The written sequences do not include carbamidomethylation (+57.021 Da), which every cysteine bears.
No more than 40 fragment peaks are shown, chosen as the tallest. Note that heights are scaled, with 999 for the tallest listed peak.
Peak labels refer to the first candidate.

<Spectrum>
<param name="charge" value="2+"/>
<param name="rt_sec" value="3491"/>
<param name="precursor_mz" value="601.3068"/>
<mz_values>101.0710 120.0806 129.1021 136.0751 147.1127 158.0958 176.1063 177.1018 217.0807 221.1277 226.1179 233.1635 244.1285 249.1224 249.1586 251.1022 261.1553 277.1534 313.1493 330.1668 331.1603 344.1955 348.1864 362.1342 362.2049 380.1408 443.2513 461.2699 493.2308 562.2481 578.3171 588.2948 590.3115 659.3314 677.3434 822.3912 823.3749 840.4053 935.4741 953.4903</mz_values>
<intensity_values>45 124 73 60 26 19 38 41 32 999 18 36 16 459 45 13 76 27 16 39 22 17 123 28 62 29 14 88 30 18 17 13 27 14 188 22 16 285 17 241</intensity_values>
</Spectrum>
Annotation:
mz,ion
120.0806,Imm-F
129.1021,y(1)-18
136.0751,Imm-Y
147.1127,y(1)
217.0807,int SE
221.1277,a(2)
244.1285,y(2)-17
249.1224,b(2)
249.1586,int LY-28
251.1022,int YS
261.1553,y(2)
277.1534,int LY
330.1668,y(6)-18(2+)
331.1603,y(3)-17
344.1955,b(3)-18
348.1864,y(3)
362.1342,int YSE-18
362.2049,b(3)
380.1408,int YSE
461.2699,y(4)
493.2308,int LYSE
590.3115,y(5)
659.3314,y(6)-18
677.3434,y(6)
822.3912,y(7)-18
823.3749,y(7)-17
840.4053,y(7)
935.4741,y(8)-18
953.4903,y(8)
Likeliest peptide: TFLYSELSNK (high)
Molecular formula: C55H84N12O18; Theoretical neutral mass: 1200.6027 Da; Precursor error: -3.0 ppm; Matched intensity: 92%; Backbone bonds with an ion: 8 of 9; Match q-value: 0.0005; Precursor neutral mass: 1200.599 Da

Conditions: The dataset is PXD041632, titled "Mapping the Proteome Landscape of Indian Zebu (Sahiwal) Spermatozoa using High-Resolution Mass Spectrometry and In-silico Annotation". The sample was sourced from Bos taurus. Proteins were digested with trypsin. Mass spectrometer used: maXis.